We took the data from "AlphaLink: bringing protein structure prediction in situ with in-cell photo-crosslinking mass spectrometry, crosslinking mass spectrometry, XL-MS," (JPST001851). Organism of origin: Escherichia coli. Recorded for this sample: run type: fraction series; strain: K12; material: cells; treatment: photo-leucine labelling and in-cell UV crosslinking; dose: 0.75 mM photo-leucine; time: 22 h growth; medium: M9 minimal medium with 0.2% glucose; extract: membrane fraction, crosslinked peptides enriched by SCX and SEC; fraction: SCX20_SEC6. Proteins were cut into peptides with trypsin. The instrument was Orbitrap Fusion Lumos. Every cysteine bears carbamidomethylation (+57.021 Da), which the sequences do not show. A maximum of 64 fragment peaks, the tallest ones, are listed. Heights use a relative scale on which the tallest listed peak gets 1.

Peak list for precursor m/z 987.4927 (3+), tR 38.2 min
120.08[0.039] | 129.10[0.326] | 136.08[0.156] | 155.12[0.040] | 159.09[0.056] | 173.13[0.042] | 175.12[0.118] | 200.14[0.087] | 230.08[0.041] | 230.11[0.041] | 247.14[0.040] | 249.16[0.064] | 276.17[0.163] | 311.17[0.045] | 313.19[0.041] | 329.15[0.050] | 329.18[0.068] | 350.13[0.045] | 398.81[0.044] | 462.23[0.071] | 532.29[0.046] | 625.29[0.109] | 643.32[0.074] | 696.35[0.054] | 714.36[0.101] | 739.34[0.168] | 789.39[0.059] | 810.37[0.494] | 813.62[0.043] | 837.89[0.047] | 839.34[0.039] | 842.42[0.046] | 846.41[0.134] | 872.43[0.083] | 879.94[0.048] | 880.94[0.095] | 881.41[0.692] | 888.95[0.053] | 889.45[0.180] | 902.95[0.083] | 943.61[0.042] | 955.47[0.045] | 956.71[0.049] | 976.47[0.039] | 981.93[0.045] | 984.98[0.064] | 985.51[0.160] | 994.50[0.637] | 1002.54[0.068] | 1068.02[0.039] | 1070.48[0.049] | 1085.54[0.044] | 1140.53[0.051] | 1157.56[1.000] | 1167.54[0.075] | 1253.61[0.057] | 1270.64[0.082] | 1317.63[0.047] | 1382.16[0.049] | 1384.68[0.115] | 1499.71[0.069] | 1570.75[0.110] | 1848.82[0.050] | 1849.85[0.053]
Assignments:
| m/z | ion |
|---|---|
| 175.12 | y(1) +R |
| 276.17 | y(2) +T |
| 462.23 | y(4) +GE |
| 625.29 | y(5) +Y |
| 739.34 | y(6) +N |
| 810.37 | y(7) +A |
| 881.41 | y(8) +A |
| 994.50 | y(9) +L |
| 1157.56 | y(10) +Y |
| 1270.64 | y(11) +I |
| 1384.68 | y(12) +N |
| 200.14 | b(2) +KA |
| 329.18 | b(3) +E |
| 643.32 | b(5) +QW |
| 714.36 | b(6) +A |
| 872.43 | b(8) +TG |
| 985.51 | b(9) +L |
| 696.35 | b(12)²⁺ +KYD |
| 1140.53 | y(10)-NH3 |
| 1253.61 | y(11)-NH3 |
| 311.17 | b(3)-H2O |
| 230.11 | internal ATG |
| 329.15 | internal AEQ |
| 350.13 | internal YDA |
| 136.08 | immonium Y |
| 159.09 | immonium W |
Likeliest peptide: KAEQWATGLKYDANNIYLAANYGETR
Probability: 99%
Precursor mass error: +3.3 ppm; Bonds covered: 18 of 25; Source protein: Outer membrane porin F (ompF, P02931)